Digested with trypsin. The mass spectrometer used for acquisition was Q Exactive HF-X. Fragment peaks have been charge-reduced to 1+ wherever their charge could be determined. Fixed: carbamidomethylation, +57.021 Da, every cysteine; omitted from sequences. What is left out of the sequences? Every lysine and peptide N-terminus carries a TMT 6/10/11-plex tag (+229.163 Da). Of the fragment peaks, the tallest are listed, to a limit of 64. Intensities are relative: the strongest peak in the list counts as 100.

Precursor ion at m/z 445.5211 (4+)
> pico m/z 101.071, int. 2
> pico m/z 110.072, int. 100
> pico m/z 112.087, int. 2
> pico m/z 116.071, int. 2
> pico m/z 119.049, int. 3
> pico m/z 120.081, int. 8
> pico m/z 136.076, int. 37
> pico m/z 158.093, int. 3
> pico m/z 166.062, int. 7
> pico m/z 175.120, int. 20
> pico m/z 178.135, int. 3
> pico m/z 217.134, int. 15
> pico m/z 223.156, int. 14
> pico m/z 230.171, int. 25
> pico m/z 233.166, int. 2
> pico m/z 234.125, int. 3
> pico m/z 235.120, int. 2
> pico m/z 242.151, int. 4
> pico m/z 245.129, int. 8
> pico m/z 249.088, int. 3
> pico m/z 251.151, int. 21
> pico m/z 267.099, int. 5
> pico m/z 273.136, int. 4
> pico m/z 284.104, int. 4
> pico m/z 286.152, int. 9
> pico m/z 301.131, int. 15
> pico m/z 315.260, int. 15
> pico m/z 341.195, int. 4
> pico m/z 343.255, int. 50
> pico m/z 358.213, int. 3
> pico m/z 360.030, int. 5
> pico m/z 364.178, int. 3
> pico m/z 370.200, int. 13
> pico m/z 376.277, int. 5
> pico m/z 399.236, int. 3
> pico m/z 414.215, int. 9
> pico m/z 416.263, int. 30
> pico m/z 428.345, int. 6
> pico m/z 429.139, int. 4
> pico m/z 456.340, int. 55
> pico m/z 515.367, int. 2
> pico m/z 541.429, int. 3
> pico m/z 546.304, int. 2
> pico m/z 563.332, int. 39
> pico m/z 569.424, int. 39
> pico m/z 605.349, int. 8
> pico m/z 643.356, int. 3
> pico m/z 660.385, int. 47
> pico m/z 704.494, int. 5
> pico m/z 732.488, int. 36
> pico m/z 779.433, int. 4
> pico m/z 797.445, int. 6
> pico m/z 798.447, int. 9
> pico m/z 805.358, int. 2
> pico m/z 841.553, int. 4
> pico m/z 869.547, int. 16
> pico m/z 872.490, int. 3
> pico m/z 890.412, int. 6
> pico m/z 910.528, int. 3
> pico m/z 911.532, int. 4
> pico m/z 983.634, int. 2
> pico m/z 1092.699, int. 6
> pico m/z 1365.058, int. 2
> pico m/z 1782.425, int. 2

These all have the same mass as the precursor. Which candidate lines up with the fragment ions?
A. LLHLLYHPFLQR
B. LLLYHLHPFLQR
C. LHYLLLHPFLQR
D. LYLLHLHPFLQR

B = LLLYHLHPFLQR.

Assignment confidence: 99%
Fragment matches: 101.071 Q immonium, 110.072 H immonium, 112.087 R-NH3 immonium, 120.081 F immonium, 136.076 Y immonium, 158.093 y1-NH3+, 175.120 y1+, 217.134 internal PF-CO, 223.156 internal HL-CO, 230.171 cleaved tag, 235.120 internal HP, 242.151 internal LQ, 245.129 internal PF, 251.151 internal HL, 273.136 internal YH-CO, 286.152 y2-NH3+, 301.131 internal YH, 315.260 a1+, 343.255 b1+, 358.213 internal PFL, 399.236 y3-NH3+, 414.215 internal LYH, 416.263 y3+, 428.345 a2+, 456.340 b2+, 541.429 a3+, 546.304 y4-NH3+, 563.332 y4+, 569.424 b3+, 643.356 y5-NH3+, 660.385 y5+, 704.494 a4+, 732.488 b4+, 797.445 y6+, 841.553 a5+, 869.547 b5+, 910.528 y7+